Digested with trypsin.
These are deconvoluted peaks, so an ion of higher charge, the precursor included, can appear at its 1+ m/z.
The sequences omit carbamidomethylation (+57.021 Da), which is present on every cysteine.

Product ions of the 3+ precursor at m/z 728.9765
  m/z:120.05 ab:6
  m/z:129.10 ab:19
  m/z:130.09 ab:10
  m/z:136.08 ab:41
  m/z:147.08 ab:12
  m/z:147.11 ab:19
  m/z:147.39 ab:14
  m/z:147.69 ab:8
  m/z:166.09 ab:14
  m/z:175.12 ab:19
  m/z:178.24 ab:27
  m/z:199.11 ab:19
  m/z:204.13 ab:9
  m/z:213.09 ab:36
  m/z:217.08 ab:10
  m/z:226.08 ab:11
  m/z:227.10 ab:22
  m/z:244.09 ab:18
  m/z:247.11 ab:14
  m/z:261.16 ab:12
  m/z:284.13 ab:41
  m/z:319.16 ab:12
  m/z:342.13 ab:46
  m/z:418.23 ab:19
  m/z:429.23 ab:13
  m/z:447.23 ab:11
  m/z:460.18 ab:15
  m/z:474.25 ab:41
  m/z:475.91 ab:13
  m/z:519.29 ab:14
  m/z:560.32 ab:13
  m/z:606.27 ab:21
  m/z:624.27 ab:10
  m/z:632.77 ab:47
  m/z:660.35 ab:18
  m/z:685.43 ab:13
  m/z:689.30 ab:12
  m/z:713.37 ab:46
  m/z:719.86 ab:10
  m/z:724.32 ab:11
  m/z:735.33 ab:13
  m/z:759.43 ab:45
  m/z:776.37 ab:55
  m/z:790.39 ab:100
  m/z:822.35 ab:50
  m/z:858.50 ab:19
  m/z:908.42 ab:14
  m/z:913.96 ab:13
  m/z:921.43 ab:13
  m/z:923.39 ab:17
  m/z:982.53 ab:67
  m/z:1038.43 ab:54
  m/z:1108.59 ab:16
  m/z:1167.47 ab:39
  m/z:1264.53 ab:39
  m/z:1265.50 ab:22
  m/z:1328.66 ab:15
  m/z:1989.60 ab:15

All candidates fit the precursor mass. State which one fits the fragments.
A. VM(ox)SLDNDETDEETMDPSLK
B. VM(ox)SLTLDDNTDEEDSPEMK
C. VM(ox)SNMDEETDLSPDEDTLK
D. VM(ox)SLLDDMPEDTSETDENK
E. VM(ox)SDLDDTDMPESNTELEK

Candidate D, VM(ox)SLLDDMPEDTSETDENK.

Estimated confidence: 99%
Peak labels:
y_1-H2O	129.10
y_1-NH3	130.09
y_1	147.11
b_2	247.11
y_2	261.16
internal PED	342.13
b_4-H2O	429.23
b_4	447.23
b_5	560.32
y_5	606.27
y_11^2+	632.77
y_7	822.35
y_8	923.39
y_9	1038.43
y_10	1167.47
y_11	1264.53